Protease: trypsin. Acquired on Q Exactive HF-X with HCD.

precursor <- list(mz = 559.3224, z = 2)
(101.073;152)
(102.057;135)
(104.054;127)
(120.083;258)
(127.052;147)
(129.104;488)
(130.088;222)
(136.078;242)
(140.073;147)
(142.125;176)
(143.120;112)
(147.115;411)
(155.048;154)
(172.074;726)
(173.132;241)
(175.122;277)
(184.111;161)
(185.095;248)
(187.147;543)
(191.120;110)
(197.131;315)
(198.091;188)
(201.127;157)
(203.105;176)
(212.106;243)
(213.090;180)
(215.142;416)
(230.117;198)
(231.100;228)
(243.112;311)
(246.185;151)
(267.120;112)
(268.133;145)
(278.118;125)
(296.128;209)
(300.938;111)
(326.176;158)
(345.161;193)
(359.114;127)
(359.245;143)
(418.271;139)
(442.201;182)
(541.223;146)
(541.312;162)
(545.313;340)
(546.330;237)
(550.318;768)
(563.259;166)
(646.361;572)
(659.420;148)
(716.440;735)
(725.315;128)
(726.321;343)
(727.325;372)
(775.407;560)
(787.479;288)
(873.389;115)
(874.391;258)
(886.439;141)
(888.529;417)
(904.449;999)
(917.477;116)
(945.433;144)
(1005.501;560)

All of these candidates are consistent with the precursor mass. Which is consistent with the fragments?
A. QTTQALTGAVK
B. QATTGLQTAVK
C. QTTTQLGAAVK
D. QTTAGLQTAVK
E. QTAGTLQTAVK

Answer: D
b and y ions matched: 6 for A, 6 for B, 5 for C, 9 for D and 7 for E.

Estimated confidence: 0.99
Identified fragments: 101.073 is a1, 129.104 is y1-H2O, 130.088 is y1-NH3, 147.115 is y1, 212.106 is b2-H2O, 213.090 is b2-NH3, 230.117 is b2, 246.185 is y2, 418.271 is y4, 442.201 is b5-NH3, 546.330 is y5, 550.318 is precursor-H2O++, 659.420 is y6, 716.440 is y7, 787.479 is y8, 888.529 is y9
Likely also present: ITEETGELAR, 2+, precursor 559.80. Ions: 175.122 is y1, 215.142 is b2, 359.245 is y3, 545.313 is y5, 646.361 is y6, 775.407 is y7, 904.449 is y8, 1005.501 is y9